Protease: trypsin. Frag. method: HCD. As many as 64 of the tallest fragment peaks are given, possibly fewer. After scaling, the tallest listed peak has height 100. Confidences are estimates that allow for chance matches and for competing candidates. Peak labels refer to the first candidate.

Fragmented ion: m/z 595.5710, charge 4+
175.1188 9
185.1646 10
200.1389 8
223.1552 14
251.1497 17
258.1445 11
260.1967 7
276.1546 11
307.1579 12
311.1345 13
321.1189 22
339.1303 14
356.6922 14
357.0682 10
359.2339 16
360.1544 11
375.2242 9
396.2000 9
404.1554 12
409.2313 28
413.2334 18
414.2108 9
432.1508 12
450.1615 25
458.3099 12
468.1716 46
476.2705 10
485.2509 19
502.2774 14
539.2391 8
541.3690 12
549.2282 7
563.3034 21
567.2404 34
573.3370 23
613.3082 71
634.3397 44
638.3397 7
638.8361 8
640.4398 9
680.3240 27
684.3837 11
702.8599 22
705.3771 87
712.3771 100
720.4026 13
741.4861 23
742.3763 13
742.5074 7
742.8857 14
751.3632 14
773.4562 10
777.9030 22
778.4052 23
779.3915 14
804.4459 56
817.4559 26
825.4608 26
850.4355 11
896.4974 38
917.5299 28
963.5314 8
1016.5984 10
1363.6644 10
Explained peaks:
- 276.1546: y2
- 375.2242: y3
- 476.2705: y4
- 563.3034: y5
- 634.3397: y6
- 705.3771: y7
- 804.4459: y8
- 917.5299: y9
- 1016.5984: y10
- 777.9030: y16++
- 251.1497: b2
- 414.2108: b3
- 485.2509: b4
- 613.3082: b5
- 307.1579: b5++
- 712.3771: b6
- 356.6922: b6++
- 825.4608: b7
- 413.2334: b7++
- 896.4974: b8
- 1363.6644: b13
- 258.1445: y2-H2O
- 396.2000: b3-H2O
- 223.1552: a2
- 684.3837: a6
- 339.1303: internal-PN[Ammonia-loss]GS
- 468.1716: internal-PN[Ammonia-loss]GSE
- 567.2404: internal-PN[Ammonia-loss]GSEV
- 778.4052: y16++ M+1
Possible peptides:
#1 HIYAQVIAPN[Ammonia-loss]GSEVLVAASTVEK	70%
#2 none of these	30%
Measured neutral mass: 2378.255 Da